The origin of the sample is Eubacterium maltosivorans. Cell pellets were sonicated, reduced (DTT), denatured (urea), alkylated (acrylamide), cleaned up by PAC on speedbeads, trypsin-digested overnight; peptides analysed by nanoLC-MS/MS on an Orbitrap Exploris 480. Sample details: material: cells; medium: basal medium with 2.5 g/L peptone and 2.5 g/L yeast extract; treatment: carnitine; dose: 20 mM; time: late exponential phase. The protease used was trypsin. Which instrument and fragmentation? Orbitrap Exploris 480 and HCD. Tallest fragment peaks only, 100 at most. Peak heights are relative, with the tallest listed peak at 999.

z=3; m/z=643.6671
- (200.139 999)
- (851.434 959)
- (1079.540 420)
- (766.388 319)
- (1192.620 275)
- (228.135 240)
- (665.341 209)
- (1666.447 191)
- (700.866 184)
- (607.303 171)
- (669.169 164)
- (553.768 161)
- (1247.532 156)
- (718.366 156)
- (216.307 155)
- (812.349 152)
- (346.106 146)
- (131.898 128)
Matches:
* NIGIMAHIDAGKTTTTER	90%
Modifications: none
Monoisotopic mass: 1927.9786 Da
Mass error: +0.5 ppm
Bond coverage: 7 of 17
Species: Eubacterium maltosivorans
Peaks accounted for: 200.139 = a2+, 228.135 = b2+, 607.303 = y5+, 665.341 = y12++, 700.866 = y13++, 766.388 = y14++, 851.434 = y16++, 1079.540 = y10+, 1192.620 = y11+